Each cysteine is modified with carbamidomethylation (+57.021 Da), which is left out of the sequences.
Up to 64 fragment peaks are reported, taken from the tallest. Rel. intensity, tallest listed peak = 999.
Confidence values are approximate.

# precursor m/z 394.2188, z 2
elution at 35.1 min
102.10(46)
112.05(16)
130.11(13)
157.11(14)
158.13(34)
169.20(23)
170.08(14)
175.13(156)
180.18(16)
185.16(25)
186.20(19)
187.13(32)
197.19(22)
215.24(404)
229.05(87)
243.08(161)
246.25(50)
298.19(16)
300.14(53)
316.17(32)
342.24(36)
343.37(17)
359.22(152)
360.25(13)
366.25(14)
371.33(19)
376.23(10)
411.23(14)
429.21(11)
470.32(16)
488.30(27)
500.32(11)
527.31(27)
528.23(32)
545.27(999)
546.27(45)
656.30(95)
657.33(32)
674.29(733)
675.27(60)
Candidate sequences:
1. IEGEIAR (0.50)
2. LEGELAR (0.50)
Leucine and isoleucine cannot be told apart here.
Neutral mass: 786.423 Da
Annotation, taking the likeliest candidate: y1 = 175.13, y2 = 246.25, y3 = 359.22, y4 = 488.30, y5 = 545.27, y6 = 674.29, b2 = 243.08, b3 = 300.14, b4 = 429.21, y1-NH3 = 158.13, y2-NH3 = 229.05, y3-NH3 = 342.24, y5-H2O = 527.31, y5-NH3 = 528.23, y6-H2O = 656.30, a2 = 215.24, y3 M+1 = 360.25, y5 M+1 = 546.27, y6 M+1 = 675.27

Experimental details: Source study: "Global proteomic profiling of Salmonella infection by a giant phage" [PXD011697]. Species: Salmonella phage SPN3US. Recorded for this sample: material: cells; medium: M9CA medium with glucose. Proteins were proteolysed with trypsin. Spectra from Orbitrap Fusion Lumos. Low-resolution MS/MS; allow 0.5 m/z on fragment masses.